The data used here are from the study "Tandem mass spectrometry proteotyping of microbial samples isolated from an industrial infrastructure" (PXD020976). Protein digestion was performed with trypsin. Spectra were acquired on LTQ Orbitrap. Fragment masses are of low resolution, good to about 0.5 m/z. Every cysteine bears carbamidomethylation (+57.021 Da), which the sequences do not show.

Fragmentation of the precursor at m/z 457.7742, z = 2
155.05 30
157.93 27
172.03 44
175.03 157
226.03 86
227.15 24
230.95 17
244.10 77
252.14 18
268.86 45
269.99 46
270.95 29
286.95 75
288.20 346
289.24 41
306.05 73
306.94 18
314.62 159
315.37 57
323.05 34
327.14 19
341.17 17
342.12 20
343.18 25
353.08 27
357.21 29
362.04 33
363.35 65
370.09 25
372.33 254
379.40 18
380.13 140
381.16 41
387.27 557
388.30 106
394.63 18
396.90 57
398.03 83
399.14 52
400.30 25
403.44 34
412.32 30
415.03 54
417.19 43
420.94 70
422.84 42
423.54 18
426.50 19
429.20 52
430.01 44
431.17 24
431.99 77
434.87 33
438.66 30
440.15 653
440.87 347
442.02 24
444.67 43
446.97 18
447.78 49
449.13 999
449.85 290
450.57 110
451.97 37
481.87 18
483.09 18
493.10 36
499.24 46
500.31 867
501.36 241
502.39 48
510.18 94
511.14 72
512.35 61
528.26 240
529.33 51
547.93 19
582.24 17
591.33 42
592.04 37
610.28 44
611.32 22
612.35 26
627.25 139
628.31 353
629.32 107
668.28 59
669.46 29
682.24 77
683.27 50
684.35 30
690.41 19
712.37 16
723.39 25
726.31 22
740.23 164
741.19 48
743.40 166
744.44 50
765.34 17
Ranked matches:
1) GNDKLVLR, very high
Formula: C39H71N13O12
Monoisotopic mass: 913.5345 Da
Intensity explained: 57%
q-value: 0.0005
Precursor neutral mass: 913.534 Da
Order not shown by the fragments: G1-N2
Interpreted peaks: 449.13 -> precursor-H2O²⁺; 500.31 -> y4; 387.27 -> y3; 628.31 -> y5; 288.20 -> y2; 372.33 -> y6²⁺; 501.36 -> y4 M+1; 528.26 -> b5; 743.40 -> y6; 740.23 -> b7; 314.62 -> y5²⁺ or b6²⁺; 175.03 -> y1; 627.25 -> b6; 629.32 -> y5 M+1; 388.30 -> y3 M+1; 510.18 -> b5-H2O; 398.03 -> b4-NH3; 286.95 -> b3; 415.03 -> b4; 529.33 -> b5 M+1; 744.44 -> y6 M+1; 741.19 -> b7 M+1; 172.03 -> b2; 155.05 -> b2-NH3; 723.39 -> b7-NH3